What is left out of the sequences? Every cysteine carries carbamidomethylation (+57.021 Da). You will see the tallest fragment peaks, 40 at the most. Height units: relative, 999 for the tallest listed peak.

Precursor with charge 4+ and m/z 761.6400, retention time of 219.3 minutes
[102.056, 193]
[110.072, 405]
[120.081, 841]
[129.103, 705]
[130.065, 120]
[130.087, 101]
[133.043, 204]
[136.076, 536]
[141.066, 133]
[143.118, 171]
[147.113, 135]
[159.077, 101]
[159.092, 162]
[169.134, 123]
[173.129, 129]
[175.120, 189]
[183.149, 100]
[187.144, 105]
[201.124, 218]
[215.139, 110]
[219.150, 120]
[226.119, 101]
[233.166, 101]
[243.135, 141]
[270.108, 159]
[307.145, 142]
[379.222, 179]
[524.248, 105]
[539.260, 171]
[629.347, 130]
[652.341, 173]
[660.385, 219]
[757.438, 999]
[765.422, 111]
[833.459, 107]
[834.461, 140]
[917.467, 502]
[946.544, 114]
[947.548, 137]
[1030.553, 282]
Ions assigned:
  147.113 y1 +K
  660.385 y5
  757.438 y6 +P
  379.222 y6²⁺
  917.467 y7 +C
  1030.553 y8 +L
  159.077 b2 +GT
  524.248 b5 +EVH
  129.103 y1-H2O
  130.087 y1-NH3
  141.066 b2-H2O
  270.108 b3-H2O
  215.139 IE-CO internal
  243.135 IE internal
  102.056 imm(E)
  110.072 imm(H)
  120.081 imm(F)
  133.043 imm(C(cam))
  136.076 imm(Y)
Peptide matches:
- GTEVHTDTNKIEEFLEAVLCPPRYPK [0.90]
PTMs: only the fixed ones; Molecular formula: C135H211N35O43S; Monoisotopic mass: 3042.5121 Da; Mass error: +6.2 ppm; Bond coverage: 7 of 25; From protein: Chloride intracellular channel protein 1 (CLIC1, O00299); Taxon: Homo sapiens; Order taken from the database: G1-T2, E3-H5, T6-V18, P22-P25

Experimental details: The specimen is from Homo sapiens. The sample: material: primary fibroblasts; treatment: interleukin 1-beta; extract: cytoplasmic fraction; method: Q Exactive, data-dependent, label-free. Fragmentation was carried out by HCD.